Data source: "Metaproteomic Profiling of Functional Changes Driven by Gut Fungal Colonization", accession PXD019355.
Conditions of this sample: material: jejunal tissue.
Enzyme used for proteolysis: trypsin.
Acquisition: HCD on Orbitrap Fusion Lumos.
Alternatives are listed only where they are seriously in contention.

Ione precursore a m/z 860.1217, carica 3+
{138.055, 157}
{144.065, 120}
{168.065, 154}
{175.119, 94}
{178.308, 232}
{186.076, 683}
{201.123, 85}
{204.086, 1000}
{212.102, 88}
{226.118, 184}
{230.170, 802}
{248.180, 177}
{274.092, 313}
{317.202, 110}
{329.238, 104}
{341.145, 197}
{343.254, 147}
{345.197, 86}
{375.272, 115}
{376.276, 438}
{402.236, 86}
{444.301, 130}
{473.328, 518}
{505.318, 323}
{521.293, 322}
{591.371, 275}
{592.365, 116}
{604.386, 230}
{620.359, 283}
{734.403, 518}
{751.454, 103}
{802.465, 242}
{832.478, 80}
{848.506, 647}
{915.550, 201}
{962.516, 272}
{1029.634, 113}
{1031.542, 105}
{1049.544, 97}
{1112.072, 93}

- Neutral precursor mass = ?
  2577.343 Da, from (m/z − 1.00728) × 3.

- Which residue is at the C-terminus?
  Lysine, i.e. K.

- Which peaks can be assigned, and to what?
  y1 +K[TMT6plex] 376.28, y2 +E 505.32, y3 +V 604.39, y4 +F 751.45, y5 +P 848.51, b1 +[TMT6plex]-S 317.20, b3 +FG 521.29, b4 +V 620.36, b5 +N 734.40, b7 +ID 962.52, b8 +S 1049.54, b8-H2O 1031.54, a4 592.37, int(PQD) 341.15, tag ion 230.17

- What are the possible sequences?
  [TMT6plex]-SFGVNIDSLNNPQDPFVEK[TMT6plex], 99%

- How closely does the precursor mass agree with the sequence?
  Compared with the calculated m/z (860.1233), the error amounts to -1.9 ppm.

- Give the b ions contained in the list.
  b1, b3, b4, b5, b7 and b8.

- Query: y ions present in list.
  y1, y2, y3, y4 and y5.

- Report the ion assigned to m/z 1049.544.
  The annotation at m/z 1049.544 is b8, which stands for the first 8 residues (SFGVNIDS), charge 1+.